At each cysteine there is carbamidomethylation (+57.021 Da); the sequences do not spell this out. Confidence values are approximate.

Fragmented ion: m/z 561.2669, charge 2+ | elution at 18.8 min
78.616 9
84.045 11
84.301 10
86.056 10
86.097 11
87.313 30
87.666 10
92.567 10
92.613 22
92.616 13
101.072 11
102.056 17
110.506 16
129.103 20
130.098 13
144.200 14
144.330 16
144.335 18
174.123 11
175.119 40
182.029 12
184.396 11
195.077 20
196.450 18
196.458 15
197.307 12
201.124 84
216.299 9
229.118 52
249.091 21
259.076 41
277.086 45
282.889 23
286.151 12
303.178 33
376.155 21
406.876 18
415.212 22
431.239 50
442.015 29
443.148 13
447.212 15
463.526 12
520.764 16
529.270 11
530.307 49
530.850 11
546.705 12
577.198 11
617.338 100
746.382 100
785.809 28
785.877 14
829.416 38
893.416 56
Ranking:
* VEM(ox)ESVQQR (prob. 99%)
Mods: oxidation on M3
Elemental formula: C44H76N14O18S
Theoretical neutral mass: 1120.5183 Da
Mass error: +0.9 ppm
Share of listed intensity explained: 62%
Bond coverage: 7 of 8
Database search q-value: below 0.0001
Protein: Uveal autoantigen with coiled-coil domains and ankyrin repeats (UACA, A0A671TN14)
Residues: 1025-1033
Organism: Sparus aurata
Precursor neutral mass: 1120.519 Da
Fragment annotation:
y5 617.338
y6 746.382
a2 201.124
y7 893.416
b2 229.118
y3 431.239
y4 530.307
internal EM(ox) 277.086
internal EM(ox)-H2O 259.076
y1 175.119
y7-CH4SO 829.416
y2 303.178
y7-CH4SO 2+ 415.212
internal EM(ox)-CO 249.091
b3 376.155
immonium E 102.056
y7 2+ 447.212
y2-NH3 286.151
immonium Q 101.072
precursor-CH4SO 2+ 529.270
immonium E-H2O 84.045

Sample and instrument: Source species: Sparus aurata. Sample details: material: skin mucus; treatment: hypoxia. For digestion, trypsin was used. Instrument of acquisition: Q Exactive.